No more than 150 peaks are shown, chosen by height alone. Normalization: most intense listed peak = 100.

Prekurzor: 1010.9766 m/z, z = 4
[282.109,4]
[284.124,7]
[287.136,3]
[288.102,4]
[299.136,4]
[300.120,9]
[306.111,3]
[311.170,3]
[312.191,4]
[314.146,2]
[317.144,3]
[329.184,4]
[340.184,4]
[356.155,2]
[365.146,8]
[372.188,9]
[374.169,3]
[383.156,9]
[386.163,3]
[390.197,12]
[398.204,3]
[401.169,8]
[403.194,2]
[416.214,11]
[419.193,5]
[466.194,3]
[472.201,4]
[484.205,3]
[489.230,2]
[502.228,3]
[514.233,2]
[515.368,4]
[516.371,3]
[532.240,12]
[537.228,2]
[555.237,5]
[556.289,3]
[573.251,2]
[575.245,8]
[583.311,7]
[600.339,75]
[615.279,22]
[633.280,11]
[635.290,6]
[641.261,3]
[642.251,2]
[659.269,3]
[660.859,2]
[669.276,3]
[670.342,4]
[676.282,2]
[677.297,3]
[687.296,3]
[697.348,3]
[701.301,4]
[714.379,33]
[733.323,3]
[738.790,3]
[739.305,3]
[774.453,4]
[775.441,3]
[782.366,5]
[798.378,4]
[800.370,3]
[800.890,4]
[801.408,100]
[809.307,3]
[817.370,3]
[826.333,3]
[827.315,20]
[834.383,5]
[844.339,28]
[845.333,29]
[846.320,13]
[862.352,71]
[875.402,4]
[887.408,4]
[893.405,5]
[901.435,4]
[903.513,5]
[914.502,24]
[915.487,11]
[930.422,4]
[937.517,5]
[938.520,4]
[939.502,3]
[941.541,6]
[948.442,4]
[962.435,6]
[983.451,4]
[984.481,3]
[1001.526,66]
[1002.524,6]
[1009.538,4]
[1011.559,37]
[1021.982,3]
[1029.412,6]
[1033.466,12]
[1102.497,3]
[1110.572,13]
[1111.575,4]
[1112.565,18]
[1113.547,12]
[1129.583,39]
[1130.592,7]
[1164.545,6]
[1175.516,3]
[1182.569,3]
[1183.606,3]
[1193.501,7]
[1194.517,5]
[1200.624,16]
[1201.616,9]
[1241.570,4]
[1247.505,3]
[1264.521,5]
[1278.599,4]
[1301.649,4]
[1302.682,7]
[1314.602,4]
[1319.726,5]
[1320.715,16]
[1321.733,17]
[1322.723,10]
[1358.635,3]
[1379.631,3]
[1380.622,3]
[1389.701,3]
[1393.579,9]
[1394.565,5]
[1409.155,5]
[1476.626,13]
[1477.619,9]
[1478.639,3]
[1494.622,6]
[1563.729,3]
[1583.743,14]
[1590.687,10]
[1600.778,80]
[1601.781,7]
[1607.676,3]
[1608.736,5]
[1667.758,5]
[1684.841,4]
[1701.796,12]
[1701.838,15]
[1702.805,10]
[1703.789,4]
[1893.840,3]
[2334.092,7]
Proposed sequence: TQGSSNTGEPSFAETIM[+15.9949]SALNTVTPDSTAQSISNPLENK
Estimated probability: 0.90
Other candidates: none
PTMs: oxidation on M17
Intensity explained: 61%
Cleavages seen: 21 of 38
Neutral mass: 4039.877 Da
Peak labels: 282.11 int. PDS-H2O, 284.12 int. GEP, 287.14 b3, 288.10 int. M[+15.9949]SA-H2O, 299.14 int. SNP, 300.12 int. PDS, 306.11 int. M[+15.9949]SA, 311.17 int. LNT-H2O, 329.18 int. LNT, 340.18 int. PLE, 356.16 b4-H2O, 372.19 y3-H2O, 374.17 b4, 390.20 y3, 403.19 int. PSFA, 416.21 int. NTVT, 419.19 int. IM[+15.9949]SA, 472.20 int. PDSTA, 532.24 int. PSFAE, 556.29 y10-H2O^2, 575.25 b6, 583.31 y5-NH3, 600.34 y5, 659.27 b7-NH3, 676.28 b7, 697.35 y6-NH3, 714.38 y6, 733.32 b8, 800.89 y15^2, 801.41 y7, 844.34 b9-H2O, 845.33 b9-NH3, 862.35 b9, 914.50 y8, 984.48 y9-NH3, 1001.53 y9, 1002.52 y9 isotope, 1029.41 b11-NH3, 1112.57 y10-NH3, 1129.58 y10, 1130.59 y10 isotope, 1175.52 b12-H2O, 1183.61 y11-NH3, 1193.50 b12, 1200.62 y11, 1247.51 b13-NH3, 1264.52 b13, 1301.65 y12, 1393.58 b14, 1476.63 b15-H2O, 1477.62 b15-H2O isotope, 1494.62 b15, 1583.74 y15-NH3, 1590.69 b16-NH3, 1600.78 y15, 1601.78 y15 isotope, 1701.84 y16

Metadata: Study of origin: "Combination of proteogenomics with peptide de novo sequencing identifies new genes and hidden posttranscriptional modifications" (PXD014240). The material is from Sordaria macrospora. Conditions of this sample: strain: R19027 (wild type); genotype: wild type; genome: PRJNA391581; material: mycelium; time: 7 days; medium: BMM liquid medium; method: trypsin digestion, pH 8. The proteins had been digested by trypsin.